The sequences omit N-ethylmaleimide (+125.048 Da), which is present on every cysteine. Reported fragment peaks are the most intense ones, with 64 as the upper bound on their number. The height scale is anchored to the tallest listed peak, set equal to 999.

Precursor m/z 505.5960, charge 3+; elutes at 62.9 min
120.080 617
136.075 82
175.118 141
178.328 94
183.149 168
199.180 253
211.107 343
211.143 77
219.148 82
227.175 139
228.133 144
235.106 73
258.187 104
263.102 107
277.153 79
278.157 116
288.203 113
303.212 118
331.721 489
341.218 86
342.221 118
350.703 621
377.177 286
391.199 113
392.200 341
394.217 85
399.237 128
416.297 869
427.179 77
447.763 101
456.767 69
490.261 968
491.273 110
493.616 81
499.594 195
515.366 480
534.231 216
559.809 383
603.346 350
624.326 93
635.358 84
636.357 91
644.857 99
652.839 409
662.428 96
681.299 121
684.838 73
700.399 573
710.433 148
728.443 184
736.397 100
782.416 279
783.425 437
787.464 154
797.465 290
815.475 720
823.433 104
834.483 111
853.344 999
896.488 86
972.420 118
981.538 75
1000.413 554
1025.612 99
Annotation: immonium F (120.080); b2+ (211.107); int DF-CO (235.106); y4++ (258.187); int DF (263.102); y2+ (303.212); y5++ (331.721); y3+ (416.297); b8++ (427.179); y8++ (491.273); parent-H2O+++ (499.594); y4+ (515.366); b5+ (534.231); y9++ (559.809); y10++ (624.326); y11++ (652.839); y5+ (662.428); b6+ (681.299); b12++ (684.838); y7+ (834.483); b8+ (853.344); a9+ (972.420); y8+ (981.538); b9+ (1000.413)
Candidate: LD[Dehydrated]GEHFGDFVIRK
Confidence: 90%
Cleavages seen: 10 of 12 | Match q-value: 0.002 | Stretches of unproven order: L1-D2, G7-D8

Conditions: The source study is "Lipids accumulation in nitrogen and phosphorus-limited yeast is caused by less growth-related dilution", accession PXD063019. Species in the dataset: Yarrowia lipolytica and Rhodotorula toruloides. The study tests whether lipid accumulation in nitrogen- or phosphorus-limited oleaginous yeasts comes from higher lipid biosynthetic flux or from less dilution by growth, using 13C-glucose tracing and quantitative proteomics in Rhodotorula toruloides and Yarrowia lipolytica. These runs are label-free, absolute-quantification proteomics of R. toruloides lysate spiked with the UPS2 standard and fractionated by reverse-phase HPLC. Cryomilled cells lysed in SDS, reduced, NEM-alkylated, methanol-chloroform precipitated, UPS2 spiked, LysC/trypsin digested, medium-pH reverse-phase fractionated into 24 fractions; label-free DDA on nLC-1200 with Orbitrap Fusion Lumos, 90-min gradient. Sample conditions: strain: IFO0880; material: cells; method: label-free data-dependent acquisition, Orbitrap Fusion Lumos. The proteins were cleaved with trypsin. Peptides were fragmented with HCD.